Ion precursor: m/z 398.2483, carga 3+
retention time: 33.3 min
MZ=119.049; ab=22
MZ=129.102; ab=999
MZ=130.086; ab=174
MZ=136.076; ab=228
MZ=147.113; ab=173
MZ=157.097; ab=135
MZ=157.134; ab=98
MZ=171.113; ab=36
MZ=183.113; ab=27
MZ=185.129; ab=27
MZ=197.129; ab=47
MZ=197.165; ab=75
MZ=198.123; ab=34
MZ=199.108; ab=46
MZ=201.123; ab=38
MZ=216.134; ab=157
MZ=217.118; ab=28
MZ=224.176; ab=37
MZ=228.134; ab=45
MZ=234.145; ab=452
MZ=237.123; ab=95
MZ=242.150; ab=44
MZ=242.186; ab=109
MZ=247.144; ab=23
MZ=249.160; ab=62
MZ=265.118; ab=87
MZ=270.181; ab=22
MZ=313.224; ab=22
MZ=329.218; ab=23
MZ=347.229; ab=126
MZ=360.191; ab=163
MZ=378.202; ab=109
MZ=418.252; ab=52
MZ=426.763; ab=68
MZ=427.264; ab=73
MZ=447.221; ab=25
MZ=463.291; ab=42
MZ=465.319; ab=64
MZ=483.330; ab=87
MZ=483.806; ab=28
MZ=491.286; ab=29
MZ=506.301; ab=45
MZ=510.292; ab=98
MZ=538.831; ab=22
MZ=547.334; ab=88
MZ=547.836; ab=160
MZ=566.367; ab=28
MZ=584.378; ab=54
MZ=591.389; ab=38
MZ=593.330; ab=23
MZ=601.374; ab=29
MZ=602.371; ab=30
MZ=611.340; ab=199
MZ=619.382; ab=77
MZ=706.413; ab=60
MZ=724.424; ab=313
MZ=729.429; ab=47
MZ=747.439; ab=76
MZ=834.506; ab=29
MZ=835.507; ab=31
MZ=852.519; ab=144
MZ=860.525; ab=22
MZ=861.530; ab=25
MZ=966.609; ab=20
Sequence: VGAIKLTYISK
Match probability: 99%
Other contenders: none in contention
Chemical formula: C56H97N13O15
Monoisotopic mass: 1191.7227 Da
Mass error: +0.3 ppm
Cleavages seen: 10 of 10
Neutral mass: 1191.723 Da
Order taken from the database: none
Peak labels: 129.102 = a2, 130.086 = y1-NH3, 136.076 = Imm-Y, 147.113 = y1, 157.097 = b2, 157.134 = AI-CO internal, 183.113 = IS-H2O internal, 185.129 = AI internal, 201.123 = IS internal, 216.134 = y2-H2O, 217.118 = y2-NH3, 228.134 = b3, 234.145 = y2, 237.123 = TY-CO internal, 242.150 = GAI internal, 242.186 = IK internal, 265.118 = TY internal, 313.224 = AIK internal, 329.218 = y3-H2O, 347.229 = y3, 360.191 = LTY-H2O internal, 378.202 = LTY internal, 418.252 = y7-NH3 2+, 426.763 = y7 2+, 427.264 = y7 2+ isotope, 491.286 = LTYI internal, 506.301 = KLTY internal, 510.292 = y4, 547.334 = y10 2+, 593.330 = y5-H2O, 611.340 = y5, 706.413 = y6-H2O, 724.424 = y6, 834.506 = y7-H2O, 835.507 = y7-H2O isotope, 852.519 = y7

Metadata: Source organism: Homo sapiens. Proteins were proteolysed with trypsin. Frag. method: HCD.